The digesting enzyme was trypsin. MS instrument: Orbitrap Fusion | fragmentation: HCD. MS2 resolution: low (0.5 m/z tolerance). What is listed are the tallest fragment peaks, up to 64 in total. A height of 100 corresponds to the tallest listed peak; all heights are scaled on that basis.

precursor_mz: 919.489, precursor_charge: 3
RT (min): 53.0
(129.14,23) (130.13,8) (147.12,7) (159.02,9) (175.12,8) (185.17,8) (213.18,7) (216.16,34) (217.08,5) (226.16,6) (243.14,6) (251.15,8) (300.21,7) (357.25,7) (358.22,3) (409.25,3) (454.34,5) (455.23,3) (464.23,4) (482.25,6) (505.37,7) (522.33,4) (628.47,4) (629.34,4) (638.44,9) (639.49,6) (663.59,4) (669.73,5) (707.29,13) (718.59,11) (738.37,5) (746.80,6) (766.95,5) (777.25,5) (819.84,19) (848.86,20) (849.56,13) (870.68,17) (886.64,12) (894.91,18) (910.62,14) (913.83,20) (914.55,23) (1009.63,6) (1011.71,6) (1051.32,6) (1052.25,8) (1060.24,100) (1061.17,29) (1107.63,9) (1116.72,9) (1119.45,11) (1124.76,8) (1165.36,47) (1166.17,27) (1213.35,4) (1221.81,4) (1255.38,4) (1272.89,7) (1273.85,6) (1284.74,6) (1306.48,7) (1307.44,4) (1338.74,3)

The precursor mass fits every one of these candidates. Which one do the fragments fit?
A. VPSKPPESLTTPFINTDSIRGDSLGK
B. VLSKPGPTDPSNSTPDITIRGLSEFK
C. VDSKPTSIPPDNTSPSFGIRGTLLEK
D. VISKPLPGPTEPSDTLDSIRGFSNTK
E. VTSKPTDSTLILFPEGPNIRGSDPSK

Choose D, VISKPLPGPTEPSDTLDSIRGFSNTK. Looking at matched b and y ions, we get 5 for A, 7 for B, 5 for C, 18 for D and 4 for E.

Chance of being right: 99%
Interpreted peaks:
- 147.12: y1
- 1009.63: y9
- 505.37: y9++
- 1124.76: y10
- 1338.74: y12
- 1011.71: y19++
- 1060.24: y20++
- 707.29: y20+++
- 1116.72: y21++
- 1165.36: y22++
- 1272.89: y24++
- 848.86: y24+++
- 886.64: y25+++
- 213.18: b2
- 300.21: b3
- 638.44: b6
- 1119.45: b11
- 1255.38: b24++
- 129.14: y1-H2O
- 185.17: a2
- 718.59: y13-H2O++ or b7-NH3
- 819.84: y15++ or y23+++
- 1107.63: y10-NH3 or y21-H2O++
- 913.83: parent-H2O+++